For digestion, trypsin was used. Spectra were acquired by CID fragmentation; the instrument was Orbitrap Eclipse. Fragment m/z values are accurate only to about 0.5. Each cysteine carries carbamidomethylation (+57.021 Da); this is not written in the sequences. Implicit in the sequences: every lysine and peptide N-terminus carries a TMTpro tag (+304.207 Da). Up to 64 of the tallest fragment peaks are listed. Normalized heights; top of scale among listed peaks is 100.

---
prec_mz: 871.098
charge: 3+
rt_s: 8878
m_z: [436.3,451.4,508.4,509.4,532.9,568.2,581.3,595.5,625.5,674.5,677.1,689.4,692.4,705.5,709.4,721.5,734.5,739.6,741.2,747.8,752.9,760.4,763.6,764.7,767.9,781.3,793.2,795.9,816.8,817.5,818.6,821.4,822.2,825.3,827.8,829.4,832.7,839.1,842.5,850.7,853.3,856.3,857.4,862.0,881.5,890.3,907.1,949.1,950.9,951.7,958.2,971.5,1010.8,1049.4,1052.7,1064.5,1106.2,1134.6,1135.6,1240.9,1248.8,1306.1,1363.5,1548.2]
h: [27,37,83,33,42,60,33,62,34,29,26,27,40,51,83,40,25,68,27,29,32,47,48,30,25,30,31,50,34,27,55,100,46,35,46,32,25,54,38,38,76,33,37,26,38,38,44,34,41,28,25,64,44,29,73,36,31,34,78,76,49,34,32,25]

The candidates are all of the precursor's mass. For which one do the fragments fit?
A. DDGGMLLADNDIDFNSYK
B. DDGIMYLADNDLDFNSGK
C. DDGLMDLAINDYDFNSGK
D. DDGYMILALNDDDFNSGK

DDGLMDLAINDYDFNSGK (C).

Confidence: 99%
Peak annotations:
ion	m/z
y1	451.4
y2	508.4
y2 iso1	509.4
y3	595.5
b4	705.5
y4	709.4
b11^2	739.6
y6	971.5
y15^2	1010.8
b16^2	1052.7
b7	1064.5
y7	1134.6
b8	1135.6